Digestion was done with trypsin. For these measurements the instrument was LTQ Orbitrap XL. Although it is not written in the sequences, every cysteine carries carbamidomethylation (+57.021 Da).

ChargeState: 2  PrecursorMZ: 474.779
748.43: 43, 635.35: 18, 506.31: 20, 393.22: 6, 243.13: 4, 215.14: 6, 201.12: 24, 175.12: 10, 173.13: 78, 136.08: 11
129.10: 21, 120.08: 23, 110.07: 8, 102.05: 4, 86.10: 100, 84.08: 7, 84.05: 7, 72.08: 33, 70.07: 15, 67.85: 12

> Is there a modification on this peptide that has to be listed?
None to report.

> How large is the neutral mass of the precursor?
947.543 Da, found by subtracting 1.00728 from the m/z and multiplying the difference by 2.

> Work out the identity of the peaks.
[(175.12, "y(1) +R"), (393.22, "y(3) +AF"), (506.31, "y(4) +L"), (635.35, "y(5) +E"), (748.43, "y(6) +L"), (201.12, "b(2) +SI"), (173.13, "a(2)"), (215.14, "internal LE-CO"), (243.13, "internal LE"), (84.05, "imm. E-H2O"), (86.10, "imm. L/I"), (102.05, "imm. E"), (120.08, "imm. F")]

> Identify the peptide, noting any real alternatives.
SILELAFR (0.99)

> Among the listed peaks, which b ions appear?
b2.